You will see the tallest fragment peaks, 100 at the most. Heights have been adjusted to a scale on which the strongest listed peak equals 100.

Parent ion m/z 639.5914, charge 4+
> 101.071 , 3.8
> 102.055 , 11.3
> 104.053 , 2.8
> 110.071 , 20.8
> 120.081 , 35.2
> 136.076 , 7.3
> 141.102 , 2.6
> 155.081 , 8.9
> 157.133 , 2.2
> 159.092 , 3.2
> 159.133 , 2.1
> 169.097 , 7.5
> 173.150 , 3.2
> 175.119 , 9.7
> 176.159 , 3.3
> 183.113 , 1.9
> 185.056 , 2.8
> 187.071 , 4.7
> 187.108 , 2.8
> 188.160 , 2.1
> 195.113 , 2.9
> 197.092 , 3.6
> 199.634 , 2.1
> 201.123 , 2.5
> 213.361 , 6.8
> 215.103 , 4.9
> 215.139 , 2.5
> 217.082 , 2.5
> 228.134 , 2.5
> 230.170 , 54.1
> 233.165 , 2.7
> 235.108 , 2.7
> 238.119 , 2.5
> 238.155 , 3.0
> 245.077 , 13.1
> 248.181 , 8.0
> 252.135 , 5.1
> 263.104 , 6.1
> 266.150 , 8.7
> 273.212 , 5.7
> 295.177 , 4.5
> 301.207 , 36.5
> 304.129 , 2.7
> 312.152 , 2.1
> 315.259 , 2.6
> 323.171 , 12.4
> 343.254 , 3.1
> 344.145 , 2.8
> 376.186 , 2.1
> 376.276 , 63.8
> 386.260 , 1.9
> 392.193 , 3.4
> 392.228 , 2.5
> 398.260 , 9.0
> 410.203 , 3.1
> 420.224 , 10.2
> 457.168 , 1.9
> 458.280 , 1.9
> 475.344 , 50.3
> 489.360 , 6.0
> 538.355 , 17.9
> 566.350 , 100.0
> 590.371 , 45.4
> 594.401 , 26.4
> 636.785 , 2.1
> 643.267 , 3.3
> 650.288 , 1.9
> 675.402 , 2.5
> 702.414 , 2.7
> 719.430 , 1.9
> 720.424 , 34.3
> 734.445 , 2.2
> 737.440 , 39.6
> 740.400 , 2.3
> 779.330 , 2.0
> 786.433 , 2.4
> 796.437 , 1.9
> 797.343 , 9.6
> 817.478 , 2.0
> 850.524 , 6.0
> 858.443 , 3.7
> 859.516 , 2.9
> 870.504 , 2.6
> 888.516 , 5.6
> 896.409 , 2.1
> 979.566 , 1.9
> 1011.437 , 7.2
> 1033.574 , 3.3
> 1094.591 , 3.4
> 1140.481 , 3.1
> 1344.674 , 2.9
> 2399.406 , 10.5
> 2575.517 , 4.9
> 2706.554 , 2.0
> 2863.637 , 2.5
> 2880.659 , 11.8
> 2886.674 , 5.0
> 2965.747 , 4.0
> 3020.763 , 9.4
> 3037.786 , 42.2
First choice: [TMT6plex]-APPAPGPASGGSGEVDELFDVK[TMT6plex]
Conf.: very high
Chemical formula: C108[13C]8H181N25[15N]2O37; Calculated mass: 2554.3321 Da; Explained intensity: 68%; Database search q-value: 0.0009; From protein: Coatomer subunit epsilon (COPE, O14579); Species: Homo sapiens; Precursor neutral mass: 2554.336 Da; Stretches of unproven order: P3-A4, P5-G6, S9-V15
Peak labels: 102.055 imm E, 120.081 imm F, 141.102 int. PA-CO, 155.081 int. PG, 169.097 int. PA, 187.071 int. GE, 187.108 int. VD-CO, 195.113 int. PP, 215.103 int. VD, 217.082 int. DE-CO, 230.170 whole tag, 235.108 int. FD-CO, 245.077 int. DE, 252.135 int. PGP, 263.104 int. FD, 266.150 int. PPA, 273.212 a1, 301.207 b1, 323.171 int. PAPG, 344.145 int. EVD, 376.186 int. LFD, 376.276 y1, 398.260 b2, 410.203 int. PGPAS, 420.224 int. PPAPG, 475.344 y2, 538.355 a4, 566.350 b4, 590.371 y3, 702.414 b6-H2O, 719.430 y4-H2O, 720.424 b6, 737.440 y4, 817.478 b7, 850.524 y5, 870.504 b8-H2O, 888.516 b8, 979.566 y6, 1094.591 y7, 1344.674 b14-H2O

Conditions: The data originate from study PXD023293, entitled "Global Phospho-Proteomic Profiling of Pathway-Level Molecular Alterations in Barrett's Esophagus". The sample originates from Homo sapiens. Sample conditions: material: esophageal biopsy; multiplexed: Barrett's esophagus, paired adjacent normal and non-Barrett's control biopsies. Digestion protease: trypsin. Instrument | Q Exactive HF-X. Where isotope peaks gave a fragment's charge, it was converted to its singly charged m/z.